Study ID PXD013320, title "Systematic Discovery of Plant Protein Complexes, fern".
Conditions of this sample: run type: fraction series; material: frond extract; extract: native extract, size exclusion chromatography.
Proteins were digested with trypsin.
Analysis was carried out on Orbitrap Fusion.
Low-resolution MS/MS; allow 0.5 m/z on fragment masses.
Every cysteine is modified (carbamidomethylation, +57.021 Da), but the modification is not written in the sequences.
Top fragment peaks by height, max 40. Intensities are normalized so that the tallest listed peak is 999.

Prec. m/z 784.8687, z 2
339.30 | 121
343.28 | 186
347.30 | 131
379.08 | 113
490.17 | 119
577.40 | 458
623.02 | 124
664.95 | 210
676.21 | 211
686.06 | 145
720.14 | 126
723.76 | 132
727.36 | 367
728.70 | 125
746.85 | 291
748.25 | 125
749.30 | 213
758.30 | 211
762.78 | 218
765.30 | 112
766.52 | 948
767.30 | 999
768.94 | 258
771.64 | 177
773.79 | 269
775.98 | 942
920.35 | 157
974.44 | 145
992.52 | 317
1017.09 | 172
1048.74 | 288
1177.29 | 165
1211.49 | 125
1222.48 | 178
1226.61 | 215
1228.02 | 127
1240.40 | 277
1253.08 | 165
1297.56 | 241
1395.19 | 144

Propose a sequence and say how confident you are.
ATSSSSQSQQSFAPR, probability 0.99

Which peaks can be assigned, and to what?
- 343.28: y3
- 347.30: b4
- 577.40: y5
- 775.98: parent-H2O++
- 974.44: b10-H2O
- 992.52: b10
- 1226.61: b12
- 1297.56: b13

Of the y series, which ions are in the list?
y3 and y5.

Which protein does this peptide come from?
MPBQ/MBSQ family SAM-binding methyltransferase profile domain-containing protein (KP509_29G015600, A0A8T2R500), residues 70 to 84.

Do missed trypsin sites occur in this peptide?
No missed sites.